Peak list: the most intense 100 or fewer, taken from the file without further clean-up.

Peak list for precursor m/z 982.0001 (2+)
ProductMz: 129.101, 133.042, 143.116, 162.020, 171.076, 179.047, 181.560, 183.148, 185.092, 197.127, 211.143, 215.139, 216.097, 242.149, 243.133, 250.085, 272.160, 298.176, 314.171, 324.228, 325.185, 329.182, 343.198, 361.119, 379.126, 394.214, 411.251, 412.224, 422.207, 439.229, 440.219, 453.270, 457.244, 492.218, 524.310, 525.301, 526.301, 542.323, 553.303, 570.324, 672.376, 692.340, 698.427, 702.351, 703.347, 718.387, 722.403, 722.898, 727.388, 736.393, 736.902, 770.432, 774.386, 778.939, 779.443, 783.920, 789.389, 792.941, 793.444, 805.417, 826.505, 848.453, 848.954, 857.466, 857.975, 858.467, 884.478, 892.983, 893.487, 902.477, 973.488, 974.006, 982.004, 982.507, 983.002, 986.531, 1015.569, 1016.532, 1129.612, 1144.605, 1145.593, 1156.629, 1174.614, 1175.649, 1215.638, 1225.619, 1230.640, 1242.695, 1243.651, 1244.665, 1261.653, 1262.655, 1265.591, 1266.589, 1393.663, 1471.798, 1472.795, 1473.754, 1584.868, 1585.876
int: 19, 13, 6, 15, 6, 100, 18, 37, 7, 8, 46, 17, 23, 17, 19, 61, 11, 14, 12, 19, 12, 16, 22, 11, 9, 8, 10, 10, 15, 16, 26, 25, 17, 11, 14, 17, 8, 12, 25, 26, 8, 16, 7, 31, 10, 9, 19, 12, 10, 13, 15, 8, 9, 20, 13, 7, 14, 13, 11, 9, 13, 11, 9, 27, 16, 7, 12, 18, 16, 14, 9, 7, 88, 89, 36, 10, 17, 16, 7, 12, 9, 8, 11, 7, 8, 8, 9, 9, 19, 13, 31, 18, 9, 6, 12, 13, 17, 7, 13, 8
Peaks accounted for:
| m/z | ion |
|---|---|
| 133.042 | imm(C(cam)) |
| 179.047 | y1 |
| 183.148 | internal PL-CO |
| 185.092 | internal SP |
| 197.127 | internal IT-H2O |
| 211.143 | internal PL |
| 215.139 | internal IT |
| 216.097 | internal TN |
| 242.149 | b3 |
| 243.133 | internal LE |
| 250.085 | y2 |
| 272.160 | internal GIT |
| 298.176 | internal SPL |
| 314.171 | internal LEA |
| 324.228 | internal PLL |
| 325.185 | b4-H2O |
| 329.182 | internal ITN |
| 343.198 | b4 |
| 361.119 | y3-H2O |
| 379.126 | y3 |
| 439.229 | b5-H2O |
| 440.219 | b5-NH3 |
| 453.270 | internal PLLE |
| 457.244 | b5 |
| 492.218 | y4 |
| 524.310 | internal PLLEA |
| 553.303 | b6-NH3 |
| 570.324 | b6 |
| 698.427 | b7 |
| 702.351 | y6 |
| 727.388 | b14-H2O++ |
| 736.393 | b14++ |
| 783.920 | b15-H2O++ |
| 789.389 | y7 |
| 792.941 | b15++ |
| 793.444 | b15++ isotope |
| 826.505 | b8 |
| 848.453 | b16-H2O++ |
| 848.954 | b16-H2O++ isotope |
| 857.466 | b16++ |
| 857.975 | b16++ isotope |
| 884.478 | b17-NH3++ |
| 892.983 | b17++ |
| 893.487 | b17++ isotope |
| 973.488 | precursor-NH3++ |
| 982.004 | precursor++ |
| 982.507 | precursor++ isotope |
| 983.002 | precursor++ 2nd isotope |
| 986.531 | b9 |
| 1156.629 | b11-H2O |
| 1174.614 | b11 |
| 1243.651 | b12-H2O |
| 1244.665 | b12-H2O isotope |
| 1261.653 | b12 |
| 1262.655 | b12 isotope |
| 1265.591 | y11 |
| 1266.589 | y11 isotope |
| 1393.663 | y12 |
| 1471.798 | b14 |
| 1472.795 | b14 isotope |
| 1584.868 | b15 |
| 1585.876 | b15 isotope |
Proposed peptide: AGITNLKKC[Carbamidomethyl]STSPLLEAC[Carbamidomethyl]
Confidence: firm, 99%
Formula: C82H143N23O28S2
Bonds covered: 13 of 17
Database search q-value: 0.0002
From protein: Lactotransferrin (LTF, P02788)
Location: 688-705
Organism: Homo sapiens
Precursor neutral mass: 1961.986 Da

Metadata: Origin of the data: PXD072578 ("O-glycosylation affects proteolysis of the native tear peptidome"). The specimen is from Homo sapiens. Recorded for this sample: material: tear fluid; extract: endogenous peptides (10 kDa filtrate). No protease was added before measurement. The instrument in this experiment was Orbitrap Eclipse; ions were fragmented by HCD.